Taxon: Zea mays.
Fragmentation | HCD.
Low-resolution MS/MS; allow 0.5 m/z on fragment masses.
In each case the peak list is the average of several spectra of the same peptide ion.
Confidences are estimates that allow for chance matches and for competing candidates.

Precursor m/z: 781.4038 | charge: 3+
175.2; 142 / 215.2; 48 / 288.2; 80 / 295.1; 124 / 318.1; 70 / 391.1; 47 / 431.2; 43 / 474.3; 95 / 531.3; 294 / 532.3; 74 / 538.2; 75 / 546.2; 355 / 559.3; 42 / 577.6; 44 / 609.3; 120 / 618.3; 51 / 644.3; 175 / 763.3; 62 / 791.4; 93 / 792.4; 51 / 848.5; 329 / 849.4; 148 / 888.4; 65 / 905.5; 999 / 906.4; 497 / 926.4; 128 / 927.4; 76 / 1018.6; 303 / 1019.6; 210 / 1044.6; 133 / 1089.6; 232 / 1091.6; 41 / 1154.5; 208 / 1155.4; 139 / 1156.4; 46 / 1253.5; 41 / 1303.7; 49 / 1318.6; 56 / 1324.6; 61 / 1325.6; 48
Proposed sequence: FFAGDAPGYLDVALGGFIGWLR (firm, 99%)
PTMs: none
Chemical formula: C114H160N26O28
Cleavages seen: 17 of 21
Residues whose order the peaks leave open: A3-D5, P7-G8
Explained peaks: 905.5 [y8] | 848.5 [y7] | 1018.6 [y9] | 531.3 [y4] | 1089.6 [y10] | 1019.6 [y9 13C] | 1154.5 [b11] | 644.3 [y5] | 849.4 [y7 13C] | 175.2 [y1] | 1155.4 [b11 13C] | 926.4 [b9] | 295.1 [b2] | 609.3 [b6] | 474.3 [y3] | 791.4 [y6] | 288.2 [y2] | 927.4 [b9 13C] | 538.2 [b5] | 532.3 [y4 13C] | 888.4 [y8-NH3] | 763.3 [b8] | 1324.6 [b13] | 618.3 [b12-H2O^2] | 792.4 [y6 13C] | 1303.7 [y12] | 1325.6 [b13 13C] | 1253.5 [b12]